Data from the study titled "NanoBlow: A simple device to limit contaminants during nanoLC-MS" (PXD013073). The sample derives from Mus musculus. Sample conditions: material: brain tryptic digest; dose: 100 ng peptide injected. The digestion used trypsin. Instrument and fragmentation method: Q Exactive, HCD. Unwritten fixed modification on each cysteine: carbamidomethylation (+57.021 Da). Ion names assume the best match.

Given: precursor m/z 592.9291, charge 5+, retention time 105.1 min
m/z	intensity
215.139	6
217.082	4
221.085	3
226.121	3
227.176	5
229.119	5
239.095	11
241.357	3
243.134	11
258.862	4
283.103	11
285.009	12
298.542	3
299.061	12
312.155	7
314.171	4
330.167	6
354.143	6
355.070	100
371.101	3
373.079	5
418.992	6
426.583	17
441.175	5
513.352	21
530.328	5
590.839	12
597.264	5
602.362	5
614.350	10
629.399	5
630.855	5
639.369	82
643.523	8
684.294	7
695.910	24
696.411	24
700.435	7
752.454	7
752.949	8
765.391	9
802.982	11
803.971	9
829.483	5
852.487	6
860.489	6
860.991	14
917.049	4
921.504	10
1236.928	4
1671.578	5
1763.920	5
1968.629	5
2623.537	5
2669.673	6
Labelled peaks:
  513.352 y4
  590.839 y10++
  639.369 y11++
  426.583 y11+++
  695.910 y12++
  752.454 y13++
  802.982 y14++
  860.489 y15++
  630.855 y11-NH3++
  283.103 b3-H2O
  354.143 b4-H2O
  441.175 b5-H2O
  597.264 b7-H2O
  684.294 b8-H2O
  1763.920 b18-NH3
  312.155 internal LDT-H2O
  314.171 internal LEA
  330.167 internal LDT
  696.411 y12++ M+1
  752.949 y13++ M+1
ID: EGNASGVSLLEALDTILPPTRPTDKPLR 0.90
PTMs: none; Precursor error: +3.8 ppm; Matched intensity: 46%; Backbone bonds with an ion: 7 of 27; Neutral mass: 2959.609 Da; Order not shown by the fragments: E1-L13, P19-D24, K25-R28